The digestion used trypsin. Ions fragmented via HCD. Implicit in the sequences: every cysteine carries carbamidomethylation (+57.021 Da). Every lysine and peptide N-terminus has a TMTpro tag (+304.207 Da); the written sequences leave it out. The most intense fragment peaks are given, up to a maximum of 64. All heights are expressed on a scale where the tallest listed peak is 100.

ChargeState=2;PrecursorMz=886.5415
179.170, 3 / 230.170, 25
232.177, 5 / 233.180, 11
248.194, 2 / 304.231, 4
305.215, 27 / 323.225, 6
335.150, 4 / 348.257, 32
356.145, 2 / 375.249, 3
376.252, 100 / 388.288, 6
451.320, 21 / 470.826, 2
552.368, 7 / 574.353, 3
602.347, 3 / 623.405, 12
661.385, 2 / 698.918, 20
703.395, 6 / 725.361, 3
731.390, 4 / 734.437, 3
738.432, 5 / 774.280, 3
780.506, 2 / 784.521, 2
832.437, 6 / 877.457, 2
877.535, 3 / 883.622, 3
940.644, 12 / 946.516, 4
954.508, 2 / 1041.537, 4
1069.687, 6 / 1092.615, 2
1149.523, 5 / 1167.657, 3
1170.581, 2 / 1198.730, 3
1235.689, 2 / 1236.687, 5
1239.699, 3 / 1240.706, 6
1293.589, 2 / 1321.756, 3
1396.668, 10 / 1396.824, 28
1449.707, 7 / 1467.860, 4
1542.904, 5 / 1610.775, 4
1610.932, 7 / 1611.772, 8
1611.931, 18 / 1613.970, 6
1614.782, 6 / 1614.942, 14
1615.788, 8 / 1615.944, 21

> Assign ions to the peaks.
tag ion 305.215; a1 348.257; b1 376.252; y1 451.320; b3 574.353; b7(2+) 661.385; y7(2+) 698.918; b4 703.395; b5 832.437; p-18(2+) 877.535; y2 883.622; y3 940.644; int(PTEEGK) 946.516; y4 1069.687; y5 1198.730; b7 1321.756; y7 1396.824

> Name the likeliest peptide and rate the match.
APTEEGKK (confidence 99%)

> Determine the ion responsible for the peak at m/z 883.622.
That's y2 at m/z 883.622, in other words the last 2 residues (KK), charge 1+.

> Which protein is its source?
Small ribosomal subunit protein mS29 (DAP3, P51398, Homo sapiens), residues 371 to 378.